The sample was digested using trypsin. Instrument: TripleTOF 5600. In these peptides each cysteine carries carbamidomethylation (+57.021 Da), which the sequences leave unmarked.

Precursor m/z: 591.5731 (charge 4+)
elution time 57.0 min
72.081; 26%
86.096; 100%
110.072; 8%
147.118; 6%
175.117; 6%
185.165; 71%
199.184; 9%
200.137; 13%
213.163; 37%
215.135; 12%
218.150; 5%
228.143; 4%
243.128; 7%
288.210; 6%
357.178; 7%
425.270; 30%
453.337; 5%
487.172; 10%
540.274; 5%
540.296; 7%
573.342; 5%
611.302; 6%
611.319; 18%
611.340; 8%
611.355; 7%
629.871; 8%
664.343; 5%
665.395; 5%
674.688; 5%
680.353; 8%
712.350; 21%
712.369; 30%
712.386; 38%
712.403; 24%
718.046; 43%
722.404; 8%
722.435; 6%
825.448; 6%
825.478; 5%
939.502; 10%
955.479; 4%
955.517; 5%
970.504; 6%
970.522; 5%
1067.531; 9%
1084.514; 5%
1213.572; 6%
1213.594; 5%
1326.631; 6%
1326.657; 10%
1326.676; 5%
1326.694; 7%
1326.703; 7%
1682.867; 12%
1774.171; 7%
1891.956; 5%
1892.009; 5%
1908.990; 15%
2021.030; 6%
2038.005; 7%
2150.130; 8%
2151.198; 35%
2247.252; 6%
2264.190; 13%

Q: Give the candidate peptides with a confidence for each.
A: VLLENLLRTEDGANITADHIR
Confidence: almost certain

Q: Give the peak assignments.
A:
mz,ion
72.081,imm. V
86.096,imm. L/I
110.072,imm. H
175.117,y1
185.165,a2
213.163,b2
357.178,LEN internal
425.270,y3
540.296,y4
611.319,y5
665.395,b6-NH3
712.369,y6
825.448,y7
939.502,y8
1067.531,y19-NH3²⁺
1891.956,y17-NH3
1908.990,y17
2021.030,y18-NH3
2038.005,y18
2264.190,y20

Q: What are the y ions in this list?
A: y1, y3, y4, y5, y6, y7, y8, y17, y18 and y20.

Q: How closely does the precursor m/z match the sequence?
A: The m/z calculates to 591.5724, so the error is +1.2 ppm.

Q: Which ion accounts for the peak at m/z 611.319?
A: The ion at m/z 611.319 is y5, corresponding to the last 5 residues (ADHIR), charge 1+.